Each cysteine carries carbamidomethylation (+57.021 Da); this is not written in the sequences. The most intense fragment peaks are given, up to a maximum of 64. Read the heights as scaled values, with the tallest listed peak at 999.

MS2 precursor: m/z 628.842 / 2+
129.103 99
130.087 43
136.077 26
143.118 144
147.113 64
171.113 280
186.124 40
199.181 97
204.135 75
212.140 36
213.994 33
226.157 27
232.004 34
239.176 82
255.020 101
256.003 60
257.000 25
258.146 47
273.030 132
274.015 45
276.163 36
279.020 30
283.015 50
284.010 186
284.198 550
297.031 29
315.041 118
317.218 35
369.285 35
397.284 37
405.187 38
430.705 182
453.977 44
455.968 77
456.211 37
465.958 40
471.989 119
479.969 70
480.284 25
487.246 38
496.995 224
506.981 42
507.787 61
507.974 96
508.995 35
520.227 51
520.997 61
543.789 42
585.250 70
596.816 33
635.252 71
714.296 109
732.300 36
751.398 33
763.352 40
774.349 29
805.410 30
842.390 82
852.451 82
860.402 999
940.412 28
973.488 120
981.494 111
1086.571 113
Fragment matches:
* 147.113 = y1 +K
* 520.227 = y4 +DQ(deam)E
* 635.252 = y5 +D
* 763.352 = y6 +K
* 860.402 = y7 +P
* 430.705 = y7(2+)
* 973.488 = y8 +I
* 487.246 = y8(2+)
* 1086.571 = y9 +L
* 543.789 = y9(2+)
* 171.113 = b2 +AV
* 284.198 = b3 +L
* 397.284 = b4 +I
* 129.103 = y1-18
* 130.087 = y1-17
* 258.146 = y2-18
* 842.390 = y7-18
* 143.118 = a2
* 369.285 = a4
* 226.157 = int. PK
* 456.211 = int. PKDD
* 585.250 = int. PKDDQ(deam)
* 714.296 = int. PKDDQ(deam)E
Matches:
#1 AVLIPKDDQ(deam)EK | 99%
Mods: deamidation on Q9
Elemental formula: C55H93N13O20
Explained intensity: 56%
Source protein: Polypeptide N-acetylgalactosaminyltransferase 13 (GALNT13, Q8IUC8)
Protein positions: 63-73
Species: Homo sapiens
Measured neutral mass: 1255.669 Da
Order not shown by the fragments: A1-V2, D8-E10

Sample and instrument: The sample was obtained from Homo sapiens. Digestion of the proteins employed trypsin. Peptides were fragmented with HCD.